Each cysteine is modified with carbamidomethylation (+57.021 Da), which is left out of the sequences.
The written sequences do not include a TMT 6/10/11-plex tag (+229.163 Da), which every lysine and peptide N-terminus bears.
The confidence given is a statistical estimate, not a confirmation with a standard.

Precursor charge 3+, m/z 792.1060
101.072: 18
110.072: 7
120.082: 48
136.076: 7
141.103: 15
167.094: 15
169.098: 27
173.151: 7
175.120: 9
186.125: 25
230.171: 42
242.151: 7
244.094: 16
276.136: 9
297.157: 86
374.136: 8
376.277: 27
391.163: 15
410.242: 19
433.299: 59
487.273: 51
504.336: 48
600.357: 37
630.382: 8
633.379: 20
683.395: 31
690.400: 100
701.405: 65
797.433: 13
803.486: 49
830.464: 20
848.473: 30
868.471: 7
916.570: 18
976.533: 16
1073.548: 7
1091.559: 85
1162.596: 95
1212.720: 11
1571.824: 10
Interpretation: AADITFQDAPAQLLGEAGK (0.99)
Molecular formula: C100[13C]8H174N24[15N]2O33
Calculated monoisotopic mass: 2373.2946 Da
Intensity explained: 91%
Bond coverage: 14 of 18
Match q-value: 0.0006
Measured neutral mass: 2373.296 Da
Peak annotations:
  376.277 y1
  433.299 y2
  504.336 y3
  633.379 y4
  690.400 y5
  803.486 y6
  916.570 y7
  1212.720 y10
  487.273 b3
  600.357 b4
  701.405 b5
  848.473 b6
  976.533 b7
  1091.559 b8
  1162.596 b9
  1571.824 b13
  683.395 b5-H2O
  830.464 b6-H2O
  1073.548 b8-H2O
  141.103 AP-CO internal
  169.098 AP internal
  242.151 QL internal
  244.094 QD internal
  276.136 FQ internal
  297.157 PAQ internal
  391.163 FQD internal
  410.242 PAQL internal
  101.072 Q immonium
  120.082 F immonium
  230.171 tag ion

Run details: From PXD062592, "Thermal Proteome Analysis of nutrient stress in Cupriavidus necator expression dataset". Sample organism: Cupriavidus necator H16. The study examines how Cupriavidus necator H16 responds to nitrogen limitation, which induces PHA bioplastic production. Cells were grown 48 h in minimal gluconate medium with full or limited ammonium. They were compared by expression proteomics and by TMT-labelled thermal proteome profiling of intact cells across a heat gradient. Recorded for this sample: strain: H16; material: cells. Digestion protease: trypsin. The peptides were measured on Q Exactive. Note that fragments of known charge are reported as if singly charged.